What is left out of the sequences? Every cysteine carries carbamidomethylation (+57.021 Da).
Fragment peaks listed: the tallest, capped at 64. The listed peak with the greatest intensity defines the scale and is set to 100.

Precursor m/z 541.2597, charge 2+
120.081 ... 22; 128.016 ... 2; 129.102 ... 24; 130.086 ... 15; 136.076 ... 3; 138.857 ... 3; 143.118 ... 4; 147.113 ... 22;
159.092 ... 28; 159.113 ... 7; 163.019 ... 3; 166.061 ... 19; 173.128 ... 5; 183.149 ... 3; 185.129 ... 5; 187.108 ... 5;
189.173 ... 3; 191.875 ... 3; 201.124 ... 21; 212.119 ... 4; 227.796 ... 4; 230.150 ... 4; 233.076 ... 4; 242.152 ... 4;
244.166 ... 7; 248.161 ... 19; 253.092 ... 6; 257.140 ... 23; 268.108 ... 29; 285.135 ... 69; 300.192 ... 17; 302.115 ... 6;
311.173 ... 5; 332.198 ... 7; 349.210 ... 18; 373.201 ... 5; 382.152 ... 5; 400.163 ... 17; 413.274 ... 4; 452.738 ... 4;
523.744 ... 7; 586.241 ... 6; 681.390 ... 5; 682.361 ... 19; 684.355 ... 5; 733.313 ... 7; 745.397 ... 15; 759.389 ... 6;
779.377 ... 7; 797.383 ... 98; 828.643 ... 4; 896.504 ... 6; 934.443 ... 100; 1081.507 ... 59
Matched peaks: 120.081 = immonium F | 129.102 = y1-H2O | 130.086 = y1-NH3 | 147.113 = y1 | 159.092 = immonium W | 230.150 = y2-H2O | 248.161 = y2 | 253.092 = HD internal | 257.140 = a2 | 285.135 = b2 | 302.115 = DW internal | 349.210 = y3 | 382.152 = b3-H2O | 400.163 = b3 | 586.241 = b4 | 682.361 = y5 | 733.313 = b5 | 779.377 = y6-H2O | 797.383 = y6 | 934.443 = y7 | 1081.507 = p
Putative IDs:
#1 FHDWFTTK - secure
PTMs: none; Elemental formula: C53H68N12O13; Monoisotopic mass: 1080.5029 Da; Mass error: +1.8 ppm; Matched intensity: 72%; Cleavages seen: 7 of 7; Organism: Trichoplusia ni

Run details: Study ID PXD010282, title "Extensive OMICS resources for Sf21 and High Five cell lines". The study's record names Spodoptera frugiperda and Trichoplusia ni. Sample details: strain: High Five; material: cells; extract: tryptic peptides, high pH reversed-phase prefractionated; method: MaxQuant Andromeda peak list, HCD FTMS. Digestion was done with trypsin. The peak lists were processed by MaxQuant, which moves fragments of known charge to their 1+ m/z.